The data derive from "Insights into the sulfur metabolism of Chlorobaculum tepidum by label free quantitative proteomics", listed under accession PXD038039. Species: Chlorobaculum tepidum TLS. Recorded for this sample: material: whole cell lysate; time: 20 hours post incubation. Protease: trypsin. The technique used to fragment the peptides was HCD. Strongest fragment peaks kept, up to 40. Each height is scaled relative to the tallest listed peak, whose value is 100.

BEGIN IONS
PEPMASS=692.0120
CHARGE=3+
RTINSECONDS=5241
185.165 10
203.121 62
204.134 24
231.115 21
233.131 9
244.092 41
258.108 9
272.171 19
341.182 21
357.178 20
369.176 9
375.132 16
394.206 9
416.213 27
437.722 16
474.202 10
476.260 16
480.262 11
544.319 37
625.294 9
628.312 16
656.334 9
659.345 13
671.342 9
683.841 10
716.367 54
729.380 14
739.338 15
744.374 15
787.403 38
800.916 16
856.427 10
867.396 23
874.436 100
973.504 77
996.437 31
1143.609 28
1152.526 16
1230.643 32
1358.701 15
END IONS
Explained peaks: 272.17 -> y2; 544.32 -> y5; 659.35 -> y6; 716.37 -> y7; 787.40 -> y8; 394.21 -> y8^2; 874.44 -> y9; 437.72 -> y9^2; 973.50 -> y10; 1143.61 -> y12; 1230.64 -> y13; 1358.70 -> y14; 744.37 -> y15^2; 800.92 -> y16^2; 231.12 -> b2; 474.20 -> b4; 856.43 -> y9-H2O; 671.34 -> y14-NH3^2; 203.12 -> a2; 244.09 -> internal DQ; 258.11 -> internal EQ; 357.18 -> internal DQL; 375.13 -> internal MDQ
Proposed sequence: VMDQLEQSGIVSAGDGSKPR
Reliability: 0.99
Modified residues: none
Elemental formula: C85H144N26O32S
Calculated mass: 2073.0161 Da
Precursor mass error: -0.9 ppm
Intensity explained: 71%
Bonds covered: 13 of 19
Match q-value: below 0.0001
Protein: DNA translocase FtsK (ftsK, Q8KBK0)
Location: 767-786
Protein's organism: Chlorobaculum tepidum
Observed mass: 2073.014 Da
Residues whose order the peaks leave open: V1-M2, D3-Q4, G9-I10, G16-K18, P19-R20